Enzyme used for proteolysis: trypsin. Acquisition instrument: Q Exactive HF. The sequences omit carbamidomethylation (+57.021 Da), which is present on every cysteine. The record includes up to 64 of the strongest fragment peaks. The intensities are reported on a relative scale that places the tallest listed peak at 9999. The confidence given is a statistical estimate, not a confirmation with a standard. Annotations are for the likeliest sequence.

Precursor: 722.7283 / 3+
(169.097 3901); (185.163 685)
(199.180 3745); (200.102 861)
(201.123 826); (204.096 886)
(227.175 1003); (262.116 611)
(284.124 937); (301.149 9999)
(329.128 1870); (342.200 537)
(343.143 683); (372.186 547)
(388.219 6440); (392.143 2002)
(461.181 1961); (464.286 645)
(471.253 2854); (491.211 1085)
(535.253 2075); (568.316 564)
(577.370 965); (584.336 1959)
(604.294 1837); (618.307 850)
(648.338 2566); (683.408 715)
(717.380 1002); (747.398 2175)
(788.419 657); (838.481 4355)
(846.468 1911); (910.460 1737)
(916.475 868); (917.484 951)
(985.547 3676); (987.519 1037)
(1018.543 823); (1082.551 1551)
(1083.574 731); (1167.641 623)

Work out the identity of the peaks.
| m/z | ion |
|---|---|
| 388.219 | y4 |
| 535.253 | y5 |
| 648.338 | y6 |
| 747.398 | y7 |
| 910.460 | y8 |
| 1082.551 | y10 |
| 464.286 | b5 |
| 577.370 | b6 |
| 838.481 | b8 |
| 985.547 | b9 |
| 471.253 | y5-CH4SO |
| 584.336 | y6-CH4SO |
| 683.408 | y7-CH4SO |
| 846.468 | y8-CH4SO |

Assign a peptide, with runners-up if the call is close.
IPVGPIFNFVTAYVIM[Oxidation]PSGK - very strong